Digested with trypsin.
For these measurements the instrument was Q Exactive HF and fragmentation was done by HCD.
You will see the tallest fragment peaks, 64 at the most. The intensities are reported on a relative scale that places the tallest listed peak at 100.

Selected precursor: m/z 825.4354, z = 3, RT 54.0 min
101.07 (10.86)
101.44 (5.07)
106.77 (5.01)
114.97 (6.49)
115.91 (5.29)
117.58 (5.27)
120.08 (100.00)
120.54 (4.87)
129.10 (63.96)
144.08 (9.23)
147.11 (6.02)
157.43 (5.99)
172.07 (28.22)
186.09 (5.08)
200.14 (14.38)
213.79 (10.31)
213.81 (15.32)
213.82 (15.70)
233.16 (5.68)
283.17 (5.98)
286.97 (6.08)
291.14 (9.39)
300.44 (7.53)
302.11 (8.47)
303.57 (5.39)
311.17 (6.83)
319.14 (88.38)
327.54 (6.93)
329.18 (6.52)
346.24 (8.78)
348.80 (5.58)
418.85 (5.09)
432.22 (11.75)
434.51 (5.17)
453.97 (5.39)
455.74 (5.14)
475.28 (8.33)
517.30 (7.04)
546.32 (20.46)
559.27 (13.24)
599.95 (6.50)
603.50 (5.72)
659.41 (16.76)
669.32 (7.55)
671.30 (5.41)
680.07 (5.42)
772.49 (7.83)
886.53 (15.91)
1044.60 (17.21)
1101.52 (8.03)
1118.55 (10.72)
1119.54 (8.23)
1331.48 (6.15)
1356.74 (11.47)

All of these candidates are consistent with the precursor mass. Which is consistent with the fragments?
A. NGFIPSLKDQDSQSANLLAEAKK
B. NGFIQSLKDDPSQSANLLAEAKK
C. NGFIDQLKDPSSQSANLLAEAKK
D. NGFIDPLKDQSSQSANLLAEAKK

Candidate B, NGFIQSLKDDPSQSANLLAEAKK. Matched b and y ions stand at 11 for A, 13 for B, 11 for C and 11 for D.

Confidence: 0.99
Annotation:
120.08 → immonium F
319.14 → b3
129.10 → y1-H2O
172.07 → b2
546.32 → y5
1044.60 → y10
659.41 → y6
886.53 → y8
200.14 → int. AK
432.22 → b4
1356.74 → y13
101.07 → immonium Q
1118.55 → b10
291.14 → a3
144.08 → a2
346.24 → y3
302.11 → b3-NH3
475.28 → y4
1101.52 → b10-NH3
772.49 → y7
311.17 → int. IQS-H2O
329.18 → int. IQS
147.11 → y1
186.09 → int. AN